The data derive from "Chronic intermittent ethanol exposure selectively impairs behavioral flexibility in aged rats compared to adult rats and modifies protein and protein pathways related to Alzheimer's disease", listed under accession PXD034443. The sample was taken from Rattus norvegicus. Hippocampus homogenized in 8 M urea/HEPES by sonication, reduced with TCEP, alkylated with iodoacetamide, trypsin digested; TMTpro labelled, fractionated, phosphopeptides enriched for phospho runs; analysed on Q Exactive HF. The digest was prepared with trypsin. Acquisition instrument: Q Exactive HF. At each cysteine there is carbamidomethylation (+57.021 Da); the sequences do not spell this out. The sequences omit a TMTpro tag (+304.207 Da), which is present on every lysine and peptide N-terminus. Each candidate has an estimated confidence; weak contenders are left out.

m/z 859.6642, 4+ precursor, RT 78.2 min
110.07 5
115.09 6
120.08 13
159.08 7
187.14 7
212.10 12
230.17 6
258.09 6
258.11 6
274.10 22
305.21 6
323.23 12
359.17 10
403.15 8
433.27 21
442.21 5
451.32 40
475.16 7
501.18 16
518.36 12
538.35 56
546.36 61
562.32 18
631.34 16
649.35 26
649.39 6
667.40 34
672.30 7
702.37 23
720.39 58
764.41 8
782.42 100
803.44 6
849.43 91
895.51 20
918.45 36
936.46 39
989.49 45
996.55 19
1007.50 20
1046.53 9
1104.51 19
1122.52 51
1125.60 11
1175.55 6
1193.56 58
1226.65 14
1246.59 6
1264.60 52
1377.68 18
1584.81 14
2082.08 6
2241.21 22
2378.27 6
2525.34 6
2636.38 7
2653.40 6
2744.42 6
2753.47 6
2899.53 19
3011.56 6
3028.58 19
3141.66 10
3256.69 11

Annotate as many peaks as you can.
y1 +K at 451.32, y2 +S at 538.35, y3 +E at 667.40, y4 +D at 782.42, y5 +I at 895.51, y6 +T at 996.55, y7 +E at 1125.60, y8 +T at 1226.65, y11 +PNF at 1584.81, b2 +GA at 433.27, b3 +E at 562.32, b4 +S at 649.35, b5 +A at 720.39, b6 +E at 849.43, b7 +S at 936.46, b8 +A at 1007.50, b9 +D at 1122.52, b10 +A at 1193.56, b11 +A at 1264.60, b12 +I at 1377.68, y3-H2O at 649.39, y4-H2O at 764.41, b4-H2O at 631.34, b5-H2O at 702.37, b7-H2O at 918.45, b8-H2O at 989.49, b9-H2O at 1104.51, b10-H2O at 1175.55, b11-H2O at 1246.59, internal SA at 159.08, internal PN at 212.10, internal ADA at 258.11, internal SAD at 274.10, internal IMN at 359.17, internal ESAD at 403.15, internal MNND at 475.16, imm(F) at 120.08, cleaved tag at 305.21

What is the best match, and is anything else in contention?
GAESAESADAAIMNNDPNFTETIDESK (0.99)

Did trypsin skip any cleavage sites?
Missed cleavages: none.

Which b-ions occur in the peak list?
b2, b3, b4, b5, b6, b7, b8, b9, b10, b11 and b12.

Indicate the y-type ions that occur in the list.
y1, y2, y3, y4, y5, y6, y7, y8 and y11.

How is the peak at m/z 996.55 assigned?
Ion y6 is the peak at m/z 996.55: the last 6 residues (TIDESK), charge 1+.